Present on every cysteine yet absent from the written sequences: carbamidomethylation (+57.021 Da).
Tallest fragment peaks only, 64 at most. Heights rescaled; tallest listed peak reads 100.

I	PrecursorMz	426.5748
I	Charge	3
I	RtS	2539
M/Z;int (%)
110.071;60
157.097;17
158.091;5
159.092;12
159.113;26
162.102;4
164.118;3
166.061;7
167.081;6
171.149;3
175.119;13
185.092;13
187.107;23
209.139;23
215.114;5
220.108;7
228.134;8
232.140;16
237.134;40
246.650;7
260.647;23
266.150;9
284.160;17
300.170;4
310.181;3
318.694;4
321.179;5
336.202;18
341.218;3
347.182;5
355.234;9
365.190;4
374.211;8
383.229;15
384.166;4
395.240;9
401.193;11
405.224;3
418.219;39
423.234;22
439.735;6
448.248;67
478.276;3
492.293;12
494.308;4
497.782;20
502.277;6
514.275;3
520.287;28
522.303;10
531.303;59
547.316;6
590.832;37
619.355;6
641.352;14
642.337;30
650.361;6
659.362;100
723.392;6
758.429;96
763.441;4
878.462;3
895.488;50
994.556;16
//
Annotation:
175.12	y1
232.14	y2
418.22	y3
531.30	y4
659.36	y5
758.43	y6
895.49	y7
448.25	y7^2+
994.56	y8
497.78	y8^2+
547.32	y9^2+
590.83	y10^2+
185.09	b2
284.16	b3
383.23	b4
520.29	b5
260.65	b5^2+
619.36	b6
310.18	b6^2+
374.21	b7^2+
158.09	y1-NH3
215.11	y2-NH3
401.19	y3-NH3
514.28	y4-NH3
642.34	y5-NH3
878.46	y7-NH3
439.74	y7-NH3^2+
167.08	b2-H2O
266.15	b3-H2O
502.28	b5-H2O
157.10	a2
355.23	a4
492.29	a5
159.11	int SV-CO
187.11	int SV
209.14	int VH-CO
228.13	int VQ
237.13	int VH
300.17	int LW
336.20	int VVH
341.22	int VQL
423.23	int SVVH
478.28	int HVQL
110.07	imm. H
159.09	imm. W
Top candidate: PSVVHVQLWGR
Chance of being right: 99%
Modified residues: none; Precursor error: -1.1 ppm; Explained intensity: 90%; From protein: Serine protease HTRA4 (HTRA4, P83105); Precursor neutral mass: 1276.703 Da; Order not shown by the fragments: none

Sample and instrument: Sample: Homo sapiens. Fragmentation mode: HCD.